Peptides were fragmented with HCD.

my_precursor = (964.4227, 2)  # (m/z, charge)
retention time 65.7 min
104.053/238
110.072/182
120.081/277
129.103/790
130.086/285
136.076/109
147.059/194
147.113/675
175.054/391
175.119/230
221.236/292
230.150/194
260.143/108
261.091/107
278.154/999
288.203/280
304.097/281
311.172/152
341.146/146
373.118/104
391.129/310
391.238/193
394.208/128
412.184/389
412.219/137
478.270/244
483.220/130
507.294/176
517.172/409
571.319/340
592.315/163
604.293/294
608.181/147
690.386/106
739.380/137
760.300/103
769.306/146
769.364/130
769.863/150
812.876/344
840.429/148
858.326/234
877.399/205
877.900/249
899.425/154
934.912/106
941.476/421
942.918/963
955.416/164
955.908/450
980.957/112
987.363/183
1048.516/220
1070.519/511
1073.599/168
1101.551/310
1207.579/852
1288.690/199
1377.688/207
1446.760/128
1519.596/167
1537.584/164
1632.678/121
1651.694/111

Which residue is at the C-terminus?
That is lysine (K).

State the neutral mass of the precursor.
1926.831 Da. Working: subtract the proton mass 1.00728 from the m/z, then multiply by 2.

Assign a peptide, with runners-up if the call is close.
[Carbamyl]-MESC[Carbamidomethyl]GIHETTFNSIMK, probability 99%

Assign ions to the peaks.
| m/z | ion |
|---|---|
| 104.053 | immonium M |
| 110.072 | immonium H |
| 120.081 | immonium F |
| 129.103 | y1-H2O |
| 130.086 | y1-NH3 |
| 147.059 | a1 |
| 147.113 | y1 |
| 175.054 | b1 |
| 260.143 | y2-H2O |
| 278.154 | y2 |
| 304.097 | b2 |
| 373.118 | b3-H2O |
| 391.129 | b3 |
| 391.238 | y3 |
| 478.270 | y4 |
| 592.315 | y5 |
| 604.293 | y10 2+ |
| 608.181 | b5 |
| 739.380 | y6 |
| 760.300 | b13-H2O 2+ |
| 769.306 | b13 2+ |
| 769.364 | y13 2+ |
| 769.863 | y13 2+ iso1 |
| 812.876 | y14 2+ |
| 840.429 | y7 |
| 858.326 | b7 |
| 877.399 | y15 2+ |
| 877.900 | y15 2+ iso1 |
| 941.476 | y8 |
| 955.416 | prec-H2O 2+ |
| 955.908 | prec-NH3 2+ |
| 987.363 | b8 |
| 1070.519 | y9 |
| 1207.579 | y10 |
| 1377.688 | y12 |
| 1519.596 | b13-H2O |
| 1632.678 | b14-H2O |

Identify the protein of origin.
Actin, cytoplasmic 2 (ACTG1, P63261), residues 269 to 284 (not unique: other genes encoding it, 5).

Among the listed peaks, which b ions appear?
b1, b2, b3, b5, b7, b8 and b13.

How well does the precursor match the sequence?
The theoretical m/z is 964.4210, which gives an error of +1.8 ppm.